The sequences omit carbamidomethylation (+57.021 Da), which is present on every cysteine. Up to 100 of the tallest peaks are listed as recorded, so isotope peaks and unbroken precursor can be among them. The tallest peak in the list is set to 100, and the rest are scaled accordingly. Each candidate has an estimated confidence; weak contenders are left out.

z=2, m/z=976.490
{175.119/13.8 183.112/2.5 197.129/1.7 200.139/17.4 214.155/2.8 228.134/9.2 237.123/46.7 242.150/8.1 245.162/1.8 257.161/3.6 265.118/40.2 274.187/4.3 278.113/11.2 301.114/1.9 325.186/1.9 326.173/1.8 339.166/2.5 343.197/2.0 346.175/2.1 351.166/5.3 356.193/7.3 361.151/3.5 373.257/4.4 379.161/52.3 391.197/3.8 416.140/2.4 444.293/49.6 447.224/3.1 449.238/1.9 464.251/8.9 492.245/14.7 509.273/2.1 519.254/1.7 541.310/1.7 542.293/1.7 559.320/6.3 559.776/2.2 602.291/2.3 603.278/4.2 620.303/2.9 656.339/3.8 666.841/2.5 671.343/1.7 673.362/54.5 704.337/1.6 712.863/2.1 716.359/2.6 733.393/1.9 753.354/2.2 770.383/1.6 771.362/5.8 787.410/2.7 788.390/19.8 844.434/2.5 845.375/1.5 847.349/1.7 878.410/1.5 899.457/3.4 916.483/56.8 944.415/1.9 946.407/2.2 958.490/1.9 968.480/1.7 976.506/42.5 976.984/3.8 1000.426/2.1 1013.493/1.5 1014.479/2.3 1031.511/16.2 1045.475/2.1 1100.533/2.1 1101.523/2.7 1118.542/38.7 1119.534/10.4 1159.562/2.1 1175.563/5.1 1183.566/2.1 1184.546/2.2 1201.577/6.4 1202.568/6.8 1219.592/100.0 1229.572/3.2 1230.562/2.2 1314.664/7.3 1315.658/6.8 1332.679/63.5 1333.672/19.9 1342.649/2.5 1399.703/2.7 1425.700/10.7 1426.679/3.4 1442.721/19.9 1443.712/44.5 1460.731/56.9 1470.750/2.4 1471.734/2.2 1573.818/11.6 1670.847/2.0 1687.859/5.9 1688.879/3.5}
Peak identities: 175.12 [y1 +R], 274.19 [y2 +V], 373.26 [y3 +V], 444.29 [y4 +A], 559.32 [y5 +D], 673.36 [y6 +N], 788.39 [y7 +D], 916.48 [y8 +K], 1031.51 [y9 +D], 1118.54 [y10 +S], 559.78 [y10²⁺], 1219.59 [y11 +T], 1332.68 [y12 +L], 666.84 [y12²⁺], 1460.73 [y13 +Q], 1573.82 [y14 +I], 787.41 [y14²⁺], 1687.86 [y15 +N], 844.43 [y15²⁺], 265.12 [b2 +TY], 379.16 [b3 +N], 492.25 [b4 +I], 620.30 [b5 +Q], 733.39 [b6 +L], 257.16 [y2-NH3], 541.31 [y5-H2O], 542.29 [y5-NH3], 656.34 [y6-NH3], 770.38 [y7-H2O], 771.36 [y7-NH3], 899.46 [y8-NH3], 1013.49 [y9-H2O], 1014.48 [y9-NH3], 1100.53 [y10-H2O], 1101.52 [y10-NH3], 1201.58 [y11-H2O], 1202.57 [y11-NH3], 1314.66 [y12-H2O], 1442.72 [y13-H2O], 1443.71 [y13-NH3], 1670.85 [y15-NH3], 361.15 [b3-H2O], 602.29 [b5-H2O], 603.28 [b5-NH3], 716.36 [b6-NH3], 237.12 [a2], 351.17 [a3], 464.25 [a4], 200.14 [internal NI-CO], 214.16 [internal IQ-CO], 228.13 [internal NI], 242.15 [internal IQ], 278.11 [internal YN], 301.11 [internal NDA], 325.19 [internal QLT-H2O], 343.20 [internal QLT], 356.19 [internal NIQ], 391.20 [internal YNI], 416.14 [internal DNDA], 519.25 [internal YNIQ], 1315.66 [y12-H2O 13C], 1333.67 [y12 13C]
Proposed sequence: TYNIQLTSDKDNDAVVR (99%)
Molecular formula: C82H134N24O31; Share of listed intensity explained: 86%; Bond coverage: 15 of 16; Termini: one end was not made by the enzyme

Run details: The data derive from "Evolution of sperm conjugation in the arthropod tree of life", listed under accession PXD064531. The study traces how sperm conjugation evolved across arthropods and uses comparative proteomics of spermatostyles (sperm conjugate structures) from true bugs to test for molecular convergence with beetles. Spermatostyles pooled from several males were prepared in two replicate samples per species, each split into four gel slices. The proteins underwent trypsin digestion. Run on Orbitrap Fusion Lumos.